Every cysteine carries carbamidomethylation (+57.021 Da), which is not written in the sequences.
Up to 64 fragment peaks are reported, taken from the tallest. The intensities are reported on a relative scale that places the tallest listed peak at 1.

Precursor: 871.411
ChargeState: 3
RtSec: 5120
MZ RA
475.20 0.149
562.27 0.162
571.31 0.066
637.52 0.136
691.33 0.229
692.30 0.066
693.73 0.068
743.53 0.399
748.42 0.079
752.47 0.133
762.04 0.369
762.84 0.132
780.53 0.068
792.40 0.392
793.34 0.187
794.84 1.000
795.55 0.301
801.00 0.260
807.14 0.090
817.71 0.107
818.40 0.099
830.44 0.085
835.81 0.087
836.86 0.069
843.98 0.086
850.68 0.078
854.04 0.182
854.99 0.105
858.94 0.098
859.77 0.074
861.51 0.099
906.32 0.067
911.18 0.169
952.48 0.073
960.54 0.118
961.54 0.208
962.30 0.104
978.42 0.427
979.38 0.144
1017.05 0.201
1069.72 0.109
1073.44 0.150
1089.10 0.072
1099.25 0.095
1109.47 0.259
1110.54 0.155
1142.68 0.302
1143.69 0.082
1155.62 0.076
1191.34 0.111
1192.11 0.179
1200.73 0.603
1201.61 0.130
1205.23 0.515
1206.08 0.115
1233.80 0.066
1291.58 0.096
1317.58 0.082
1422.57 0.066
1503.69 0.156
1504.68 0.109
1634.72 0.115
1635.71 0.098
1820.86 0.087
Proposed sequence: LVPFNPEYLDESVMWTESGDVGK
Match confidence: 99%
Runners-up: n/a
PTMs: none; Formula: C118H174N26O39S; Calculated mass: 2611.2152 Da; Matched intensity: 54%; Bond coverage: 14 of 22; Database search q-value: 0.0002; Precursor neutral mass: 2611.211 Da; Order not shown by the fragments: L1-V2, P3-N5, P6-Y8, D10-E11, S12-V13, G19-D20
Fragment matches: y21++ at 1200.73 | b21++ at 1205.23 | y9+ at 978.42 | b13-H2O++ at 743.53 | y8+ at 792.40 | y10+ at 1109.47 | y7+ at 691.33 | b16++ at 961.54 | b17-H2O++ at 1017.05 | y8+ 13C at 793.34 | b15++ at 911.18 | y6+ at 562.27 | b13+ at 1503.69 | y10+ 13C at 1110.54 | b9+ at 1073.44 | y5+ at 475.20 | y9+ 13C at 979.38 | b13++ at 752.47 | b8+ at 960.54 | b14+ at 1634.72 | b13+ 13C at 1504.68 | b18++ or y19-H2O++ at 1069.72 | b14+ 13C at 1635.71 | b15+ at 1820.86 | b11+ at 1317.58 | b20++ at 1155.62 | b16-H2O++ at 952.48 | b19-H2O++ at 1089.10 | b12-H2O++ at 693.73 | b5+ at 571.31 | y7+ 13C at 692.30 | b22++ at 1233.80

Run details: Digestion of the proteins employed trypsin. Fragmentation was done with CID. Fragment m/z values are accurate only to about 0.5.